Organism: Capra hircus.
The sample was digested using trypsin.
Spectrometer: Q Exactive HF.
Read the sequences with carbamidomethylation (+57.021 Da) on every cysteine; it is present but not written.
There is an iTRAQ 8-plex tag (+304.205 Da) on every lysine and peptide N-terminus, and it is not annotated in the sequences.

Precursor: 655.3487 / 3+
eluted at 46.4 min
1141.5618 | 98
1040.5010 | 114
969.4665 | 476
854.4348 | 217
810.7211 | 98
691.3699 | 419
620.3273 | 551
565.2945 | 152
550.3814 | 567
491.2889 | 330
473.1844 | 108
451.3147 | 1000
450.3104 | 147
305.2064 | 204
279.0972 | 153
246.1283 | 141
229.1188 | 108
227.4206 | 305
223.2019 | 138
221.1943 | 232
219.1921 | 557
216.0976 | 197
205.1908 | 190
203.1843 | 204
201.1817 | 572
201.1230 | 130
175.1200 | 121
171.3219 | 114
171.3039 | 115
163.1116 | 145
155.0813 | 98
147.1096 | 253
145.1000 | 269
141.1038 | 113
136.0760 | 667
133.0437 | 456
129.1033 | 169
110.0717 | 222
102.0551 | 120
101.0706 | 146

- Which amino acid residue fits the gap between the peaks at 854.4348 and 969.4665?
  Taking the difference yields 115.0317, in agreement with aspartate (D), residue mass 115.0269.

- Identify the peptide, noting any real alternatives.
    WEAYDATCLVK [99%]

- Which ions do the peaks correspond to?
  451.3147 [y(1)]; 550.3814 [y(2)]; 491.2889 [b(1)]; 620.3273 [b(2)]; 691.3699 [b(3)]; 854.4348 [b(4)]; 969.4665 [b(5)]; 1040.5010 [b(6)]; 1141.5618 [b(7)]; 279.0972 [int(YD)]; 102.0551 [Imm-E]; 133.0437 [Imm-C(cam)]; 136.0760 [Imm-Y]

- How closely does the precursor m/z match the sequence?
  Calculation gives m/z 655.3518, hence an error of -4.7 ppm.